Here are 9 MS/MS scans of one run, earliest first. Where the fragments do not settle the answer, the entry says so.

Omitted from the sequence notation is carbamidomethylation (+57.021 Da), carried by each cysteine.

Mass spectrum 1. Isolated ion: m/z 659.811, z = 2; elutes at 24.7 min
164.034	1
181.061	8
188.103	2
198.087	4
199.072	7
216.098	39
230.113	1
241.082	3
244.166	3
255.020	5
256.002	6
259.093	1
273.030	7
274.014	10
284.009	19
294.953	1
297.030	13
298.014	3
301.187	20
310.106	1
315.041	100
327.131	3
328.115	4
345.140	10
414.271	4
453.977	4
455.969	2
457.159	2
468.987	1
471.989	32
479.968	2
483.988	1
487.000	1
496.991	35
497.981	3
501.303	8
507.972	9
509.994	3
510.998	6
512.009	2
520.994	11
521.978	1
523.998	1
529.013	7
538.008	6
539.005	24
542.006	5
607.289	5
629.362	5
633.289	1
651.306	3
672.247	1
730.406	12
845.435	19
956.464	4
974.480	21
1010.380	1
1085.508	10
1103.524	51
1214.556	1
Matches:
1. SQEEDTQSIGPK (99%)
Bond coverage: 9 of 11
Organism: Homo sapiens
Peak assignments: 188.103 a2, 198.087 b2-H2O, 199.072 b2-NH3, 216.098 b2, 230.113 int(TQ), 241.082 int(EE-H2O), 244.166 y2, 259.093 int(EE), 301.187 y3, 327.131 b3-H2O, 328.115 b3-NH3, 345.140 b3, 414.271 y4, 457.159 b4-NH3, 501.303 y5, 607.289 y11-H2O 2+, 629.362 y6, 672.247 b6-H2O, 730.406 y7, 845.435 y8, 956.464 y9-H2O, 974.480 y9, 1085.508 y10-H2O, 1103.524 y10, 1214.556 y11-NH3

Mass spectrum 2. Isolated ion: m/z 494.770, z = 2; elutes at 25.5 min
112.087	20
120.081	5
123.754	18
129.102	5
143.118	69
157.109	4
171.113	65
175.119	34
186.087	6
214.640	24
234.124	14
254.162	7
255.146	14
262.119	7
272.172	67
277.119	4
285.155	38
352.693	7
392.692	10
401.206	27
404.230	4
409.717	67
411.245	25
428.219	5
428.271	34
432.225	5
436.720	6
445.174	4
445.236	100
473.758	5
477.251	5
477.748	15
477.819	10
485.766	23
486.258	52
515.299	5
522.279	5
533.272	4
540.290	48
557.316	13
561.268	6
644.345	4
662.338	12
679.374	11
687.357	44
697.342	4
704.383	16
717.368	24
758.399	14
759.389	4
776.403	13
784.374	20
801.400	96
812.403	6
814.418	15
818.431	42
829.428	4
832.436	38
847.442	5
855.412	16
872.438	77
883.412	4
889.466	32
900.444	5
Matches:
1. VANFERPR (99%)
Bond coverage: 7 of 7
Organism: Homo sapiens
Peak assignments: 112.087 immonium R-NH3, 120.081 immonium F, 143.118 a2, 157.109 y1-H2O, 171.113 b2, 175.119 y1, 186.087 int(AN), 234.124 int(NF-CO), 254.162 y2-H2O, 255.146 y2-NH3, 262.119 int(NF), 272.172 y2, 277.119 int(FE), 285.155 b3, 352.693 y5 2+, 401.206 y6-NH3 2+, 404.230 a4, 409.717 y6 2+, 411.245 y3-NH3, 428.271 y3, 432.225 b4, 436.720 y7-NH3 2+, 445.236 y7 2+, 485.766 parent-H2O 2+, 486.258 parent-NH3 2+, 533.272 a5, 540.290 y4-NH3, 557.316 y4, 561.268 b5, 687.357 y5-NH3, 704.383 y5, 717.368 b6, 801.400 y6-NH3, 814.418 b7, 818.431 y6, 872.438 y7-NH3, 889.466 y7

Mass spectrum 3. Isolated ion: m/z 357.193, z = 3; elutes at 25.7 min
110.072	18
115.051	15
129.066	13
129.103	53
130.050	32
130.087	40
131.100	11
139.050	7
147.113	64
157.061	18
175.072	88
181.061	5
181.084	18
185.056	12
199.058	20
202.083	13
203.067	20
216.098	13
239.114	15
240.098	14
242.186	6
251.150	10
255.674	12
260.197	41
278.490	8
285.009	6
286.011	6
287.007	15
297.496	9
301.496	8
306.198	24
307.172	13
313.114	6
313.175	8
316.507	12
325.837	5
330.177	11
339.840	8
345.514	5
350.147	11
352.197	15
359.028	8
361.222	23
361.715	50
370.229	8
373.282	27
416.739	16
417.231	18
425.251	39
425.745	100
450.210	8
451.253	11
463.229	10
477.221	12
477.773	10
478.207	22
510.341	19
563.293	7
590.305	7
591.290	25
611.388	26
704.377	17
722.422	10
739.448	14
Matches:
1. DSQQTHLLK (99%)
Bond coverage: 8 of 8
Organism: Homo sapiens
Peak assignments: 110.072 immonium H, 129.103 y1-H2O, 130.087 y1-NH3, 147.113 y1, 175.072 a2, 185.056 b2-H2O, 203.067 b2, 216.098 int(SQ), 239.114 int(TH), 242.186 y2-H2O, 251.150 int(HL), 255.674 y4 2+, 260.197 y2, 306.198 y5 2+, 313.114 b3-H2O, 352.197 int(THL), 361.222 y6-H2O 2+, 361.715 y6-NH3 2+, 370.229 y6 2+, 373.282 y3, 425.251 y7-H2O 2+, 425.745 y7-NH3 2+, 477.773 y8 2+, 510.341 y4, 611.388 y5, 722.422 y6-NH3, 739.448 y6

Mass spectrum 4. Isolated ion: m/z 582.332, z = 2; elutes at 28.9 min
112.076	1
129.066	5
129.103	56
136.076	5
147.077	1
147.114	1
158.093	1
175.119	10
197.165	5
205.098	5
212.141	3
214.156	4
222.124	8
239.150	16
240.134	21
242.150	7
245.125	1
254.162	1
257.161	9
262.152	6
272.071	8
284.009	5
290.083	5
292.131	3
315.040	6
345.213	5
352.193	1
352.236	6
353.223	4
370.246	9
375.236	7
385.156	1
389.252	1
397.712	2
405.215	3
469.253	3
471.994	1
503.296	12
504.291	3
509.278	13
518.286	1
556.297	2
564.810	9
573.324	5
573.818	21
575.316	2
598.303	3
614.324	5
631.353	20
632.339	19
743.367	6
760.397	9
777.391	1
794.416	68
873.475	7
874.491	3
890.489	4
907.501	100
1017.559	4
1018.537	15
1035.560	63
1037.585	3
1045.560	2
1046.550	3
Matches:
1. KQIYQQLSR (99%)
Bond coverage: 8 of 8
Peak assignments: 136.076 immonium Y, 158.093 y1-NH3, 175.119 y1, 214.156 int(QI-CO), 239.150 b2-H2O, 240.134 b2-NH3, 242.150 int(QI), 245.125 y2-NH3, 257.161 b2, 262.152 y2, 292.131 int(YQ), 352.236 b3-H2O, 353.223 b3-NH3, 370.246 b3, 375.236 y3, 397.712 y6 2+, 405.215 int(QIY), 503.296 y4, 509.278 y8-H2O 2+, 518.286 y8 2+, 573.324 parent-H2O 2+, 573.818 parent-NH3 2+, 614.324 y5-NH3, 631.353 y5, 777.391 y6-NH3, 794.416 y6, 907.501 y7, 1017.559 y8-H2O, 1018.537 y8-NH3, 1035.560 y8

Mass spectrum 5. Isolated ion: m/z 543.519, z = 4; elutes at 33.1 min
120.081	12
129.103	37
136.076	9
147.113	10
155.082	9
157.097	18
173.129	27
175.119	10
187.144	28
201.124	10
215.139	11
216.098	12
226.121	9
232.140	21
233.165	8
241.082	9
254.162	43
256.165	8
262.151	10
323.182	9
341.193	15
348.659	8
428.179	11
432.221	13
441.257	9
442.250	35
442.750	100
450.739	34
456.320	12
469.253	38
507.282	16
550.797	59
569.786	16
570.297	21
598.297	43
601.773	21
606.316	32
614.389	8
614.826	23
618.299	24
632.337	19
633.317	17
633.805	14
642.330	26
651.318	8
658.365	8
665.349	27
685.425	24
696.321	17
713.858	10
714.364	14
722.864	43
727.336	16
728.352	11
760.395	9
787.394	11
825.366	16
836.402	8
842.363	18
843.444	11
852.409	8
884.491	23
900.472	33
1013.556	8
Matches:
1. RPSQEEDTQSIGPKVQ[Deamidated]RQS (60%)
2. RPSQEEDTQSIGPKVQRQ[Deamidated]S (30%)
Organism: Homo sapiens
Peak assignments for the first candidate: 216.098 y2-H2O, 226.121 b4-H2O 2+, 254.162 b2, 323.182 b3-H2O, 341.193 b3, 450.739 y8 2+, 469.253 b4, 507.282 y9 2+, 550.797 y10 2+, 570.297 a5, 598.297 b5, 606.316 y11-NH3 2+, 614.826 y11 2+, 665.349 y12 2+, 713.858 y13-H2O 2+, 714.364 y13-NH3 2+, 722.864 y13 2+, 727.336 b6, 787.394 y14 2+, 842.363 b7, 900.472 y8, 1013.556 y9

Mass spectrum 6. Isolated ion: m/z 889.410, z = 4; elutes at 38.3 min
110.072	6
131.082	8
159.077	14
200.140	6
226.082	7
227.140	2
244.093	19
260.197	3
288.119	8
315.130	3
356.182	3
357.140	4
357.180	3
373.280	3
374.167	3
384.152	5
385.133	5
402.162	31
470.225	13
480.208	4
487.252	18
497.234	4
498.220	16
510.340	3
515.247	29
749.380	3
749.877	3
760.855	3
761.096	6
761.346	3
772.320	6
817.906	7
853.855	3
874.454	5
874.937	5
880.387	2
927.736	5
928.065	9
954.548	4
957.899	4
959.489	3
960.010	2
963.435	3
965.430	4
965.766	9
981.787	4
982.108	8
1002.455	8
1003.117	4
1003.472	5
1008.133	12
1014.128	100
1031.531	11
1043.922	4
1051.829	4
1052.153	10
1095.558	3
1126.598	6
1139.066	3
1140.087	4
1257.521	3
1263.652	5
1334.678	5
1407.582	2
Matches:
1. [Acetyl]-ENIPGCSSSGSCSQGSGILHYAHGDSQQTHLLK (90%)
Bond coverage: 14 of 32
Organism: Homo sapiens
Peak assignments: 110.072 immonium H, 260.197 y2, 373.280 y3, 510.340 y4, 749.380 y13 2+, 749.877 y13 2+ isotope, 817.906 y14 2+, 874.454 y15 2+, 954.548 y8, 959.489 y17 2+, 1031.531 y19 2+, 1095.558 y20 2+, 1126.598 y10, 1139.066 y21 2+, 1263.652 y11, 1334.678 y12

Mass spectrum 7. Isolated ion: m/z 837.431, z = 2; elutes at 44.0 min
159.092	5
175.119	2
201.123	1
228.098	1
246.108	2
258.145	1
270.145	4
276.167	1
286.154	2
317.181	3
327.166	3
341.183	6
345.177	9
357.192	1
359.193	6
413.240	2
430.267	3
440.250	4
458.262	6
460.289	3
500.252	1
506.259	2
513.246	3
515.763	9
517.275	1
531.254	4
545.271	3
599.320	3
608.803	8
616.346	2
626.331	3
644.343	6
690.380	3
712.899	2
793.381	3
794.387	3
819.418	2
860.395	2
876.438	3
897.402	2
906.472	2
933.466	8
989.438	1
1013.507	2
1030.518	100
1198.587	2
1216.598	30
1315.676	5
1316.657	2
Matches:
1. LSSAVWPGGETEALTR (99%)
Bond coverage: 11 of 15
Organism: Homo sapiens
Peak assignments: 159.092 immonium W, 175.119 y1, 201.123 b2, 228.098 int(SSA-H2O), 246.108 int(SSA), 258.145 int(SAV), 270.145 b3-H2O, 276.167 y2, 286.154 int(VW), 341.183 b4-H2O, 345.177 int(SSAV), 357.192 int(AVW), 359.193 b4, 430.267 a5, 440.250 b5-H2O, 458.262 b5, 460.289 y4, 515.763 y10 2+, 608.803 y11 2+, 616.346 a6, 626.331 b6-H2O, 644.343 b6, 690.380 y6, 819.418 y7, 876.438 y8, 933.466 y9, 1030.518 y10, 1198.587 y11-H2O, 1216.598 y11, 1315.676 y12

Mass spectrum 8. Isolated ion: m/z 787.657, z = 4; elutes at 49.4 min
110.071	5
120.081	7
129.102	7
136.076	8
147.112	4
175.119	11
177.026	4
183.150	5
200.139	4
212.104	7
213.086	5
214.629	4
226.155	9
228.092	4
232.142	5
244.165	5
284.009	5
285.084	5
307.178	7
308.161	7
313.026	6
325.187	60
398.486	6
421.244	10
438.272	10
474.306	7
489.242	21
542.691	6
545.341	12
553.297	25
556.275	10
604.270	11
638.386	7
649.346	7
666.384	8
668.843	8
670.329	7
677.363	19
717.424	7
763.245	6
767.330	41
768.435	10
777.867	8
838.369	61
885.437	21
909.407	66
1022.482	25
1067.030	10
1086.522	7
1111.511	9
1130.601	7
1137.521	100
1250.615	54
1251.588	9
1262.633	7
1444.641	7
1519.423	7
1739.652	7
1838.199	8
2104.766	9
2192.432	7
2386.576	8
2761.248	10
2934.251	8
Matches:
1. [Acetyl]-QQNKQVVPVSSHRNPRLDLAAYDQEGR (90%)
Bond coverage: 10 of 26
Organism: Homo sapiens
Peak assignments: 110.071 immonium H, 136.076 immonium Y, 175.119 y1, 212.104 int(NP), 232.142 y2, 489.242 y4, 604.270 y5, 767.330 y6, 838.369 y7, 909.407 y8, 1022.482 y9, 1137.521 y10, 1250.615 y11

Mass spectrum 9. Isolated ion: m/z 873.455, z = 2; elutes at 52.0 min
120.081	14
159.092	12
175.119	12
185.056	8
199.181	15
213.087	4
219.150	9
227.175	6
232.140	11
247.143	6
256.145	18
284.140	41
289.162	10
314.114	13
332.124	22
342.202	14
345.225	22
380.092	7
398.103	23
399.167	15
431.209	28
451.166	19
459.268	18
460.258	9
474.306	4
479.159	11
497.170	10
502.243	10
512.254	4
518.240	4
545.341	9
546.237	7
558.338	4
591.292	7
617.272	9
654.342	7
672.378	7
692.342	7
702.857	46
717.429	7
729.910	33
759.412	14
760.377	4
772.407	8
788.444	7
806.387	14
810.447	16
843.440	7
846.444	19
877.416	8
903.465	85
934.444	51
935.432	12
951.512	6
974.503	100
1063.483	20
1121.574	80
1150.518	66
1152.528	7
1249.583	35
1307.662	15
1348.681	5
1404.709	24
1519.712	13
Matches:
1. ILDPWFAGSSNVGINR (99%)
Bond coverage: 13 of 15
Organism: Homo sapiens
Peak assignments: 120.081 immonium F, 159.092 immonium W, 175.119 y1, 199.181 a2, 213.087 int(DP), 227.175 b2, 256.145 int(PW-CO), 284.140 int(PW), 289.162 y2, 342.202 b3, 399.167 int(DPW), 431.209 int(PWF), 459.268 y4, 502.243 int(PWFA), 512.254 int(LDPW), 546.237 int(DPWF), 558.338 y5, 672.378 y6, 702.857 y13 2+, 759.412 y7, 760.377 y14 2+, 772.407 b6, 843.440 b7, 846.444 y8, 903.465 y9, 974.503 y10, 1121.574 y11, 1307.662 y12, 1404.709 y13

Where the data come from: Sample species: Homo sapiens. Tandem mass spectra were obtained by HCD.